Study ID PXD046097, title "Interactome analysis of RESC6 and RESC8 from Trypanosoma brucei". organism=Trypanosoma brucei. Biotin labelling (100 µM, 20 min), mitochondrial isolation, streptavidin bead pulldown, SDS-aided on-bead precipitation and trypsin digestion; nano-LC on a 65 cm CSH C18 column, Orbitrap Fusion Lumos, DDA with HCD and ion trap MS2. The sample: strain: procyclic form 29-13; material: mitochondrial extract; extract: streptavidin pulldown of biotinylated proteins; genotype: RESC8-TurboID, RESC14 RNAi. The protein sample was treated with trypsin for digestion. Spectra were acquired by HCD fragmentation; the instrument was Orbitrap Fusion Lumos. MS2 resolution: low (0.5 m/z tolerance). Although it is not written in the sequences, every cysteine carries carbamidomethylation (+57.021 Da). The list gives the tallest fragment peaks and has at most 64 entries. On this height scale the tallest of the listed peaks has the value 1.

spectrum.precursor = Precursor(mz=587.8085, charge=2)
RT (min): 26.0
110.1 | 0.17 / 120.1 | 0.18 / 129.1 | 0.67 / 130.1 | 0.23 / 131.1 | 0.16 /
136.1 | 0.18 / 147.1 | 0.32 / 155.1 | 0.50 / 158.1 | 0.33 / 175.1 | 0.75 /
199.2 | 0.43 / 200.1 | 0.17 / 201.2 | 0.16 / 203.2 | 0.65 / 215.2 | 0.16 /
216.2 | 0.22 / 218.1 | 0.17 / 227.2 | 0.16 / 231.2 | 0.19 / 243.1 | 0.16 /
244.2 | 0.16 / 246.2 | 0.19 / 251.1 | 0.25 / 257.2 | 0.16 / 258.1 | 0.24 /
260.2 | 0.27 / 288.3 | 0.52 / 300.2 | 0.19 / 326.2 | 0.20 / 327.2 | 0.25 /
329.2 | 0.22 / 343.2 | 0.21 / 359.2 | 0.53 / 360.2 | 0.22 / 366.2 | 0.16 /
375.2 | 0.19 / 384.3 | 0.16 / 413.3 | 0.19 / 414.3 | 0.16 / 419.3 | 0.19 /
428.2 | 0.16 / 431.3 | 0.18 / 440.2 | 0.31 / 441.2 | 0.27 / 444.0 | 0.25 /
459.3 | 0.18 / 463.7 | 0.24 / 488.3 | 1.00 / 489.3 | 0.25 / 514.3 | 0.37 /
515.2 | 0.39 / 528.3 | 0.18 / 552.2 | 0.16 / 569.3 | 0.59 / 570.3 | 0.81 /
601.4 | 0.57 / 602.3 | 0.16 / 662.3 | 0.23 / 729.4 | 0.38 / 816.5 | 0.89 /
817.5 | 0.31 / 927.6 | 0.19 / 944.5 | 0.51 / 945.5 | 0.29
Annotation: 175.1 y1+, 246.2 y2+, 360.2 y3+, 431.3 y4+, 488.3 y5+, 601.4 y6+, 729.4 y7+, 816.5 y8+, 944.5 y9+, 231.2 b2+, 359.2 b3+, 343.2 y3-NH3+, 413.3 y4-H2O+, 428.2 b4-H2O+, 203.2 a2+, 489.3 y5+ isotope, 602.3 y6+ isotope, 817.5 y8+ isotope, 945.5 y9+ isotope
Candidate: VMQSQLGANAR (prob. 99%)
Mods: none; Molecular formula: C47H83N17O16S; Calculated monoisotopic mass: 1173.5924 Da; Precursor mass error: +8.5 ppm; Bonds covered: 9 of 10; Species: Trypanosoma brucei; Precursor neutral mass: 1173.602 Da; Stretches of unproven order: V1-M2